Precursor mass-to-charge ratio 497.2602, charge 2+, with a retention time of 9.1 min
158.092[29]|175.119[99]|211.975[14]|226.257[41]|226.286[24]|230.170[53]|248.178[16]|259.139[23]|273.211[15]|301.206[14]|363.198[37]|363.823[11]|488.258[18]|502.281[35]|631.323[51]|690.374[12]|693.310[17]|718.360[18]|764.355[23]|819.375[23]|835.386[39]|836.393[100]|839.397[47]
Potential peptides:
- [TMT6plex]-ASNESTR [secure, 98%]
Modified residues: a TMT 6/10/11-plex tag on the N-terminus; Calculated mass: 992.5090 Da; Mass error: -3.1 ppm; Intensity explained: 54%; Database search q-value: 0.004; Protein match: Transducin beta-like protein 2 (TBL2, Q9Y4P3); Protein positions: 419-425; Organism: Homo sapiens; Precursor neutral mass: 992.506 Da; Residues whose order the peaks leave open: S2-N3
Labelled peaks: y1-NH3 158.092, y1 175.119, cleaved tag 230.170, y2-NH3 259.139, a1 273.211, b1 301.206, y3 363.198, precursor-H2O++ 488.258, b3 502.281, b4 631.323, y6 693.310, b5 718.360

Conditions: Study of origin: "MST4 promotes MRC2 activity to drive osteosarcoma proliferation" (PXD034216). Sample from Homo sapiens. Sample conditions: strain: SaOS-2; material: osteosarcoma cells; tmt mix: MST4 overexpression and empty vector control, three replicates each. The proteins underwent trypsin digestion. Acquisition: HCD on Orbitrap Fusion.